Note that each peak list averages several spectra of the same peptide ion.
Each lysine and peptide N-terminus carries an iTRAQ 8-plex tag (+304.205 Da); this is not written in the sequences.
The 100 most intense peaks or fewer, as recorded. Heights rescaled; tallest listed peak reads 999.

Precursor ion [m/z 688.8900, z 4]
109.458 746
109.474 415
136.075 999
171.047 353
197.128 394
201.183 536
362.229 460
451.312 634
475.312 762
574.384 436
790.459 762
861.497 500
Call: GIVTDAITTPVVNTSAYFFK (confidence 90%)
Molecular formula: C114[13C]14H202N28[15N]2O36
Calculated mass: 2751.5308 Da
Source protein: Cystathionine gamma-synthase 1, chloroplastic (CGS1, P55217)
Residues: 189-208
Residues the ladder does not order: T4-D5, I7-F19
Identified fragments: immonium Y 136.075 | b5 790.459 | b2 475.312 | y1 451.312 | b6 861.497 | b1 362.229 | b3 574.384 | internal-PV 197.128

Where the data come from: The sample analysed here came from Arabidopsis thaliana. Fragmentation was done with HCD.